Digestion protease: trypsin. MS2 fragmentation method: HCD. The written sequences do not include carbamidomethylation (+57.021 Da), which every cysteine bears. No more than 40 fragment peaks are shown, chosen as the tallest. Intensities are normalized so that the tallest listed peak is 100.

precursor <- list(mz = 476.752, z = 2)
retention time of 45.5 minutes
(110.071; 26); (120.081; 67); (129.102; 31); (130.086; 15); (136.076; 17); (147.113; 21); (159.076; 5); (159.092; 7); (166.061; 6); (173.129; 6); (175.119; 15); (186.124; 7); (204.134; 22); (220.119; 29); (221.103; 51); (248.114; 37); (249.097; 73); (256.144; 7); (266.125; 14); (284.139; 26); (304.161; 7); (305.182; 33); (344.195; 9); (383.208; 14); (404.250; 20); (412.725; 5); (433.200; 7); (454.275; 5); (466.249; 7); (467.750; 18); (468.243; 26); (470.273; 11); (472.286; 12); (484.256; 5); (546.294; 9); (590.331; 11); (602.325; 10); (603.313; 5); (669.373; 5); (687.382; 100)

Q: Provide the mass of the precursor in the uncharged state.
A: Applying (m/z − 1.00728) × 2 yields 951.489 Da.

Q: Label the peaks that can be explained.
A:
  147.113 y1
  204.134 y2
  305.182 y3
  404.250 y4
  590.331 y5
  687.382 y6
  344.195 y6 2+
  412.725 y7 2+
  266.125 b2
  129.102 y1-H2O
  130.086 y1-NH3
  186.124 y2-H2O
  669.373 y6-H2O
  248.114 b2-H2O
  249.097 b2-NH3
  467.750 parent-H2O 2+
  468.243 parent-NH3 2+
  159.076 internal TG
  256.144 internal PW-CO
  284.139 internal PW
  383.208 internal PWV
  484.256 internal PWVT
  110.071 imm(H)
  159.092 imm(W)

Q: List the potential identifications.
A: QHPWVTGK
Confidence: secure

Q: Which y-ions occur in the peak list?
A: y1, y2, y3, y4, y5, y6 and y7.